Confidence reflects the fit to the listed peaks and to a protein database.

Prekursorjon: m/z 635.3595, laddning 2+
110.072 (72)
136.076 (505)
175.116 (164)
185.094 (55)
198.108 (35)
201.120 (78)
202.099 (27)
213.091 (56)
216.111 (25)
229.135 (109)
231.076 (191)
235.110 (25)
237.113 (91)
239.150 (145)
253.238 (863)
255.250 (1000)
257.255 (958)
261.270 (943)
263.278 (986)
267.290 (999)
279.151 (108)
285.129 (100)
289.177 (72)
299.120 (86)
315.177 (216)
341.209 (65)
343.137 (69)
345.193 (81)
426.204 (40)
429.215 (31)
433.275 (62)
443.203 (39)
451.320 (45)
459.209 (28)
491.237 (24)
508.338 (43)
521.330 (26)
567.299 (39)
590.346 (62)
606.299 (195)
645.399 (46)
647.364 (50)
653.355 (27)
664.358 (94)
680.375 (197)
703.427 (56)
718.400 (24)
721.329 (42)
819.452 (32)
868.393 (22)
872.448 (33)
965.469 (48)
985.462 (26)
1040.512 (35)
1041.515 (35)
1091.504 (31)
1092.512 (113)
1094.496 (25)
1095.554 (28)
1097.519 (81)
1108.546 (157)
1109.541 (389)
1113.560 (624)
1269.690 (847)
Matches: no peptide assigned
Precursor neutral mass: 1268.704 Da

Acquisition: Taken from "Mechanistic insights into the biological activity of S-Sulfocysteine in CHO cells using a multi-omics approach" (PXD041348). Material from Cricetulus griseus was analysed. The sample: run type: fraction series; strain: CHO-K1 GS; material: cells; extract: tryptic peptides, high pH reversed-phase fraction; fraction: fraction 2. The peptides result from digestion with trypsin. The instrument in this experiment was timsTOF Pro.